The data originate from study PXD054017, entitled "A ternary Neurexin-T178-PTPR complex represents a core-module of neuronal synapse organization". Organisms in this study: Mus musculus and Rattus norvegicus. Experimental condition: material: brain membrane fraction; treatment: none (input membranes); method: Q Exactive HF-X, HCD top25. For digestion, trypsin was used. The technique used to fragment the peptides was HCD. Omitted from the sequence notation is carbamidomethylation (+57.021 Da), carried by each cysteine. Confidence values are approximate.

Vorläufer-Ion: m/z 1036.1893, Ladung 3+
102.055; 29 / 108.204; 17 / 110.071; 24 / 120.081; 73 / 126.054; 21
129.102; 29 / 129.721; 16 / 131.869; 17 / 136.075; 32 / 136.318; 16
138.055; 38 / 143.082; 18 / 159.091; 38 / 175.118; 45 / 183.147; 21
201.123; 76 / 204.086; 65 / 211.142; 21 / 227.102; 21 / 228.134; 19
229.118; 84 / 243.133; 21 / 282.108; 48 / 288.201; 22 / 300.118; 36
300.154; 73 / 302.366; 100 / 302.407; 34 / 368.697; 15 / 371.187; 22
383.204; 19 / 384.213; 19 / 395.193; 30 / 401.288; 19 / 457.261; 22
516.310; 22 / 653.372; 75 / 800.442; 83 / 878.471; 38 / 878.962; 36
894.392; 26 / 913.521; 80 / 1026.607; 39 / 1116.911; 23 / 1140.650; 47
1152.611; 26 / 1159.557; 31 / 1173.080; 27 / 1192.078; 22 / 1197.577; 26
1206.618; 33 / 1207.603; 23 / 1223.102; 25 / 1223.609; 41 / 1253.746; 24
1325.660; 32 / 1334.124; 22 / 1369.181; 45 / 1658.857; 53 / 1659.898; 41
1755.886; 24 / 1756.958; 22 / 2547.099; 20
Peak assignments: 175.118 y1 +R; 288.201 y2 +L; 401.288 y3 +I; 516.310 y4 +D; 653.372 y5 +H; 800.442 y6 +F; 913.521 y7 +L; 457.261 y7(2+); 1026.607 y8 +I; 1140.650 y9 +N; 1253.746 y10 +L; 1658.857 y13 +EEF; 1755.886 y14 +P; 878.471 y14(2+); 1223.102 y20(2+); 229.118 b2 +VE; 300.154 b3 +A; 371.187 b4 +A; 201.123 a2; 143.082 internal-AA; 227.102 internal-PE; 228.134 internal-LN; 102.055 Imm-E; 110.071 Imm-H; 120.081 Imm-F; 878.962 y14(2+) 13C; 1223.609 y20(2+) 13C
Matches:
#1 VEAASGFTSEEKDPEEFLNILFHDILR (0.99)
Explained intensity: 51%; Cleavages seen: 16 of 26; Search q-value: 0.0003; Measured neutral mass: 3105.546 Da; Order not fixed by the main ion series: V1-E2, S5-F7, T8-D13, E15-F17